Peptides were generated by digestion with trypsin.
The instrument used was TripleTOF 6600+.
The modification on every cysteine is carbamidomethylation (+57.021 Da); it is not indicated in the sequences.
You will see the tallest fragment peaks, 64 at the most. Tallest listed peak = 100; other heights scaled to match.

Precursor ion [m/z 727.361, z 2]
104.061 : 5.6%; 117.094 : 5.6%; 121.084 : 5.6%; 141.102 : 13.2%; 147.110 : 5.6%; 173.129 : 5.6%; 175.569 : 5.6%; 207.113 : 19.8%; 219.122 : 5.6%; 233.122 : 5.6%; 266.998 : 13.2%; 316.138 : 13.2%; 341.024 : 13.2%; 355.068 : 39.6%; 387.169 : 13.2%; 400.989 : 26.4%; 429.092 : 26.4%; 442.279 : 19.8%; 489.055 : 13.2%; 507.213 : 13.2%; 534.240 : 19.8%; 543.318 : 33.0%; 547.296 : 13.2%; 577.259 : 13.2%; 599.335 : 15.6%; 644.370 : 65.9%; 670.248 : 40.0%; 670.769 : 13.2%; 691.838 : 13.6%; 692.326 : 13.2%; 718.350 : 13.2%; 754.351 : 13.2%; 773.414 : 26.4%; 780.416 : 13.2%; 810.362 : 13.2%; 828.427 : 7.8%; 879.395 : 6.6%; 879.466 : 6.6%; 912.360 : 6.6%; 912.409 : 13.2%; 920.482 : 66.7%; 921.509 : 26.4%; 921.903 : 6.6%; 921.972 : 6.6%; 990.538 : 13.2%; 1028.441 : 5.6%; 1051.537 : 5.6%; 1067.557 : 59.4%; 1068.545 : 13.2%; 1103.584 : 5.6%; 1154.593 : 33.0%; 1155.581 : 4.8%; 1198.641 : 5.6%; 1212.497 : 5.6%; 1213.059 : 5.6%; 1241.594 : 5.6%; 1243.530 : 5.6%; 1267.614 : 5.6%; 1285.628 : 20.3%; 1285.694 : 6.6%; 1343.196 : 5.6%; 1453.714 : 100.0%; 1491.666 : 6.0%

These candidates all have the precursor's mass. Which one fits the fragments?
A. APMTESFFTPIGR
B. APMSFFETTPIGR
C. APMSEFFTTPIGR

B, that is, APMSFFETTPIGR. Matched b and y ions stand at 5 for A, 12 for B and 9 for C.

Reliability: 0.99
Peaks accounted for: 442.279 y4, 543.318 y5, 644.370 y6, 773.414 y7, 920.482 y8, 1067.557 y9, 1154.593 y10, 1285.628 y11, 691.838 y12²⁺, 387.169 b4, 534.240 b5, 810.362 b7, 1267.614 y11-H2O, 141.102 a2, 718.350 prec-H2O²⁺, 1453.714 prec